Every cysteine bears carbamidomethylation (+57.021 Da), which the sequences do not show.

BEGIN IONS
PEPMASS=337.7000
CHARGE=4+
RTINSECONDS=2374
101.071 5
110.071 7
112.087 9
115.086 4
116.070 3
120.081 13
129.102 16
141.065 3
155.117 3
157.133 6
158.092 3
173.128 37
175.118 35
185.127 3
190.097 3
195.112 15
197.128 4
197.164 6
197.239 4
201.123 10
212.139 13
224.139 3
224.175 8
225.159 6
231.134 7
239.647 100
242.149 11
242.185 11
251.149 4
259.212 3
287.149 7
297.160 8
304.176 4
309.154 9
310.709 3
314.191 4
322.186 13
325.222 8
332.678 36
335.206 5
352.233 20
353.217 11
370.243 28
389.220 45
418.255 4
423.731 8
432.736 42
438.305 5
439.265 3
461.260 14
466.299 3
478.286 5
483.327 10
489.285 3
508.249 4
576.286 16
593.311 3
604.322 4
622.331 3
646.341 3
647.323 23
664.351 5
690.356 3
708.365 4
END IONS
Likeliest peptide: KLQLSLADFRR selected as M+1
Conf.: fairly confident
Modifications: none; Formula: C60H103N19O16; Calculated monoisotopic mass: 1345.7830 Da; Protein match: Pescadillo homolog (PES1, O00541); Stretches of unproven order: K1-L2, F9-R10
Fragment annotation: 239.65 [y3²⁺], 389.22 [y6²⁺], 432.74 [y7²⁺], 173.13 [int LS-CO], 332.68 [y5²⁺], 175.12 [y1], 370.24 [b3], 647.32 [y5-NH3], 352.23 [b3-H2O], 576.29 [y4-NH3], 461.26 [y3-NH3], 120.08 [imm(F)], 242.19 [b2], 353.22 [b3-NH3], 242.15 [int LQ], 483.33 [b4], 201.12 [int LS], 112.09 [imm(R-NH3)], 224.18 [b2-H2O], 423.73 [y7-H2O²⁺], 297.16 [y4²⁺], 231.13 [y3-NH3²⁺], 157.13 [int LA-CO], 225.16 [b2-NH3], 478.29 [y3], 101.07 [imm(Q)], 664.35 [y5], 304.18 [int FR], 314.19 [y2-NH3], 593.31 [y4], 185.13 [int LA], 158.09 [y1-NH3], 646.34 [y5-H2O], 466.30 [b4-NH3]

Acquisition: The biological material was derived from Homo sapiens. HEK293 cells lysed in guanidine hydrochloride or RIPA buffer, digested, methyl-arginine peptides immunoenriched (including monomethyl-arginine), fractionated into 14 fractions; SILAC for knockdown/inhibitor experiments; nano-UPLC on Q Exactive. Sample conditions: strain: HEK293; material: cells; extract: total proteome; method: SILAC labelling; fraction: 12. The proteins had been digested by trypsin. Fragmentation used: HCD.